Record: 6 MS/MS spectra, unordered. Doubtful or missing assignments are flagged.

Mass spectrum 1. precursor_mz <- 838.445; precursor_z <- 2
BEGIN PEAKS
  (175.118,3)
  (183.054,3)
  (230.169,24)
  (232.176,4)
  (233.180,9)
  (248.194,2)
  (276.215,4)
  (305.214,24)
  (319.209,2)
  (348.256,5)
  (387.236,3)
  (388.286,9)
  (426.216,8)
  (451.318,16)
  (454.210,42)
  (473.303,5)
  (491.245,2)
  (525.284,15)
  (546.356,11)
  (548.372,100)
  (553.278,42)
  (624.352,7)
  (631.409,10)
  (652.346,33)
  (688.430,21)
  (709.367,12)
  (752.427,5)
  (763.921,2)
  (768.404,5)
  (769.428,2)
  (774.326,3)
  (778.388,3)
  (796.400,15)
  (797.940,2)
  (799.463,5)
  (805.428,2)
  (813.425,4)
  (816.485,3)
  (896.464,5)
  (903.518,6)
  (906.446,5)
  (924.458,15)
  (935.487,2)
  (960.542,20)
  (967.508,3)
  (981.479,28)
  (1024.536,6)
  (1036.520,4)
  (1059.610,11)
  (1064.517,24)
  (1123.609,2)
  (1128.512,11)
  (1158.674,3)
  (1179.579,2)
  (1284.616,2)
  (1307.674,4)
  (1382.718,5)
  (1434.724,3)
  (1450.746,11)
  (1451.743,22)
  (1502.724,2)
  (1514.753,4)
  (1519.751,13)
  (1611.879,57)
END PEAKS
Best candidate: [+304.2071]-C[+45.9877]VVGSQGM[+15.9949]PK[+304.2071] (90%)
Explained peaks: {"whole tag": 305.214, "a1": 426.216, "y1": 451.318, "b1": 454.210, "a2": 525.284, "y2": 548.372, "b2": 553.278, "a3": 624.352, "y3-CH4SO": 631.409, "b3": 652.346, "y4-CH4SO": 688.430, "b4": 709.367, "y4": 752.427, "a5": 768.404, "b5-H2O": 778.388, "b5": 796.400, "y5-CH4SO": 816.485, "a6": 896.464, "y6-CH4SO": 903.518, "b6-H2O": 906.446, "b6": 924.458, "y7-CH4SO": 960.542, "b7": 981.479, "y7": 1024.536, "y8-CH4SO": 1059.610, "b8-CH4SO": 1064.517, "y8": 1123.609, "b8": 1128.512, "y9-CH4SO": 1158.674}

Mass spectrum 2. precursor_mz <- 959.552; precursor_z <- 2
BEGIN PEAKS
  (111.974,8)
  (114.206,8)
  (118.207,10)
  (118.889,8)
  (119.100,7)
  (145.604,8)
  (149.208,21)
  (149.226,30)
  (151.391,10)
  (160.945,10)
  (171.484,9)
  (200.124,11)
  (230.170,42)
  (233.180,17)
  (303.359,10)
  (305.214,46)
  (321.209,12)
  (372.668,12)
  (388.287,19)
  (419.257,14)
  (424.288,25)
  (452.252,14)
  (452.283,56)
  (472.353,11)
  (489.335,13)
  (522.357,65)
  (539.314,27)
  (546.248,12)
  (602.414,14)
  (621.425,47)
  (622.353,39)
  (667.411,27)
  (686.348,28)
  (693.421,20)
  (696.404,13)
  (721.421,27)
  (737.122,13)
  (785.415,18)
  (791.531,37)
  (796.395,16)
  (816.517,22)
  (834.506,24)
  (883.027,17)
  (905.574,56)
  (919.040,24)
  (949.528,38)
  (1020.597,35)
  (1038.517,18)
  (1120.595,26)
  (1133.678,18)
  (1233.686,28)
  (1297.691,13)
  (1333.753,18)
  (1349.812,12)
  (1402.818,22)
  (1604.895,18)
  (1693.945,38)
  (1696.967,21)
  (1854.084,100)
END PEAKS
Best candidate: [+304.2071]-FSM[+15.9949]VIDNGIVK[+304.2071]A (99%)
Mods: a TMTpro tag on the N-terminus, oxidation on M3 and a TMTpro tag on K11
Explained peaks: {"whole tag": 305.214, "a1": 424.288, "b1": 452.283, "y2": 522.357, "b2": 539.314, "y3": 621.425, "b3-CH4SO": 622.353, "b3": 686.348, "b4-CH4SO": 721.421, "b4": 785.415, "y5": 791.531, "b5-CH4SO": 834.506, "y6": 905.574, "b6-CH4SO": 949.528, "y7": 1020.597, "b8-CH4SO": 1120.595, "y8": 1133.678, "b9-CH4SO": 1233.686, "b9": 1297.691, "y11-CH4SO": 1402.818}

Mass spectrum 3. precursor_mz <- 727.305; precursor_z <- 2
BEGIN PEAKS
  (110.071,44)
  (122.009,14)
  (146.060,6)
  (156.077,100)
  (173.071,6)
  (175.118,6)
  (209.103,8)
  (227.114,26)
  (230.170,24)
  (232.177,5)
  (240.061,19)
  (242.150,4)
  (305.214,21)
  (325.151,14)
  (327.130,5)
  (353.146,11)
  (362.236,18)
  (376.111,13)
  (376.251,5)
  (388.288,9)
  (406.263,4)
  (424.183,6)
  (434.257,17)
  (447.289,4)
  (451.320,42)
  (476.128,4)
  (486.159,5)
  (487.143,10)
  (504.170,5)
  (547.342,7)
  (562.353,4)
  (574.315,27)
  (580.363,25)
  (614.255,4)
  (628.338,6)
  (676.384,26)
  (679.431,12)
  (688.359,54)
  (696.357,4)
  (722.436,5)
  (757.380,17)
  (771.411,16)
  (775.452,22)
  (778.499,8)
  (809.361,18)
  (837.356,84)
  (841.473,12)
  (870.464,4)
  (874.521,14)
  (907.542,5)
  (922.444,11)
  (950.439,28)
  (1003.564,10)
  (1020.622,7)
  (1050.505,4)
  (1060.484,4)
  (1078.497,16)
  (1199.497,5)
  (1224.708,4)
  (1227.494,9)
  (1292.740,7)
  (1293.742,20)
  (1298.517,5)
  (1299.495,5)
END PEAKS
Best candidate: [+304.2071]-GPDNC[+45.9877]IQC[+45.9877]AH (90%)
Explained peaks: {"immonium H": 110.071, "y1": 156.077, "y2-H2O": 209.103, "y2": 227.114, "internal-IQ": 242.150, "whole tag": 305.214, "internal-PDN": 327.130, "b1": 362.236, "y3": 376.111, "internal-PDNC[+45.9877]": 476.128, "y4-H2O": 486.159, "y4-NH3": 487.143, "y4": 504.170, "b3": 574.315, "b4": 688.359, "a5": 809.361, "b5": 837.356, "a6": 922.444, "b6": 950.439, "a7": 1050.505, "b7-H2O": 1060.484, "b7": 1078.497, "a8": 1199.497, "b8": 1227.494}

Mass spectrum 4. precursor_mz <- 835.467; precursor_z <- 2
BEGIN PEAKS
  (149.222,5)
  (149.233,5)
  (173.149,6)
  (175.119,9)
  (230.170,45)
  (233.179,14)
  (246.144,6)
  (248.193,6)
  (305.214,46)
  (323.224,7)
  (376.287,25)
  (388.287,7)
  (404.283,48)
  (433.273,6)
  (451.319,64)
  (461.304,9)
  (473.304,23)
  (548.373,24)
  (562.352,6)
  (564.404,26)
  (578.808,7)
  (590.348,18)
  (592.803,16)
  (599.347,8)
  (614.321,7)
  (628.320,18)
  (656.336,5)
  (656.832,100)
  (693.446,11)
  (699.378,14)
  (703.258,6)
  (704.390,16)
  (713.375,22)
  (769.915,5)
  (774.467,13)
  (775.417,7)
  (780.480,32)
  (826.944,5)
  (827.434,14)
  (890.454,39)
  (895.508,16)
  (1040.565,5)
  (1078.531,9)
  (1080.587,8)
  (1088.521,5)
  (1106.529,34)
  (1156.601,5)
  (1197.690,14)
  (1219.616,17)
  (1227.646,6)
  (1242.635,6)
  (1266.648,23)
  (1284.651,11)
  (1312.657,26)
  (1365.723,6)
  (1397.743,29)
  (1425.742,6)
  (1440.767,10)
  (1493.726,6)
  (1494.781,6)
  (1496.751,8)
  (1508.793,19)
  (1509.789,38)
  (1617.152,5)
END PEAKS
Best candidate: [+304.2071]-VGENADSQ[+0.9840]IK[+304.2071] (99%)
Mods: a TMTpro tag on the N-terminus, deamidation on Q8 and a TMTpro tag on K10
Explained peaks: {"whole tag": 305.214, "a1": 376.287, "b1": 404.283, "y1": 451.319, "b2": 461.304, "a3": 562.352, "y2": 564.404, "b3": 590.348, "y3": 693.446, "b4": 704.390, "y4": 780.480, "b6": 890.454, "y5": 895.508, "a8": 1078.531, "y7": 1080.587, "b8-H2O": 1088.521, "b8": 1106.529, "b9": 1219.616, "y9": 1266.648}

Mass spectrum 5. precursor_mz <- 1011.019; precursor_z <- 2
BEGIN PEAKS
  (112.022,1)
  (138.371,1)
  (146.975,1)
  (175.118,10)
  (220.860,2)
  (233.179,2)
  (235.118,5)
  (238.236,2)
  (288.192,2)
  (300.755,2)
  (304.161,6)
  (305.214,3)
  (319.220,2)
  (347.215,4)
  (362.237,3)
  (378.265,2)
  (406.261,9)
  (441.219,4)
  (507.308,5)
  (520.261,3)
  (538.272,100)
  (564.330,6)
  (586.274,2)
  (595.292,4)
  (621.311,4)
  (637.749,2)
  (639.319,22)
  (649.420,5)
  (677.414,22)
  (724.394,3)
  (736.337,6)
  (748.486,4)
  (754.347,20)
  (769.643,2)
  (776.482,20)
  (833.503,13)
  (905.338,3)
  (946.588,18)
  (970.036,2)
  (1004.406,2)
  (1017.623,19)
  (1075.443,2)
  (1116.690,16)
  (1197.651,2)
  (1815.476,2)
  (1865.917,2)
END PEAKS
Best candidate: [+304.2071]-TTGLVGLAVC[+47.9847]DTPHER (40%)
Explained peaks: {"y1": 175.118, "internal-PH": 235.118, "y2": 304.161, "whole tag": 305.214, "a1": 378.265, "b1": 406.261, "y3": 441.219, "b2": 507.308, "y4-H2O": 520.261, "y4": 538.272, "b3": 564.330, "y5-H2O": 621.311, "y5": 639.319, "a4": 649.420, "b4": 677.414, "y6-H2O": 736.337, "a5": 748.486, "y6": 754.347, "b5": 776.482, "b6": 833.503, "y7": 905.338, "b7": 946.588, "y8": 1004.406, "b8": 1017.623, "y9": 1075.443, "b9": 1116.690}

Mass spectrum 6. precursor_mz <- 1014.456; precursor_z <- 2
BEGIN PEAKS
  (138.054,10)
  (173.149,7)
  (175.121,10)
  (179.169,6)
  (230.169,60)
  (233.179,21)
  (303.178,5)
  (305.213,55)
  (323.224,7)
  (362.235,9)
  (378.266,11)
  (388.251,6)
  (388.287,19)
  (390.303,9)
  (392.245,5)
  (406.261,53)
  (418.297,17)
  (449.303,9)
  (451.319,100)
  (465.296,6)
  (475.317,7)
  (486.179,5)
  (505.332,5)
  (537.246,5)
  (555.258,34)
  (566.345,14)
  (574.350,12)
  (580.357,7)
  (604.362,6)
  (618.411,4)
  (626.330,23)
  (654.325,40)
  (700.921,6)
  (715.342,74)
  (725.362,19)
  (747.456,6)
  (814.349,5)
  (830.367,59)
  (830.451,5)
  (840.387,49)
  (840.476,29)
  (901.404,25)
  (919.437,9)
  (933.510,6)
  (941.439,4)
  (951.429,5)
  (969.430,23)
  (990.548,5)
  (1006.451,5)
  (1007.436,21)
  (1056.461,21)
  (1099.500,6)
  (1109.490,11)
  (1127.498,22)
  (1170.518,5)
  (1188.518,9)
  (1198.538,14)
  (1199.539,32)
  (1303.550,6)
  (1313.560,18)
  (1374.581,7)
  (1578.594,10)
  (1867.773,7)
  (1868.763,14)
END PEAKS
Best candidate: [+304.2071]-TC[+45.9877]VADESAAN[+0.9840]C[+45.9877]DK[+304.2071] (90%)
Explained peaks: {"whole tag": 305.213, "a1": 378.266, "b1": 406.261, "y1": 451.319, "b2-H2O": 537.246, "b2": 555.258, "y2": 566.345, "a3": 626.330, "b3": 654.325, "y3": 715.342, "b4": 725.362, "y4": 830.367, "b5": 840.387, "y5": 901.404, "a6": 941.439, "b6-H2O": 951.429, "b6": 969.430, "b7": 1056.461, "a8": 1099.500, "b8-H2O": 1109.490, "b8": 1127.498, "y8": 1188.518, "b9": 1198.538, "y9": 1303.550, "b10": 1313.560, "y10": 1374.581}

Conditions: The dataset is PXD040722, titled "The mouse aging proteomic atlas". The specimen is from Mus musculus. The digest was prepared with trypsin. Instrument = Orbitrap Fusion Lumos.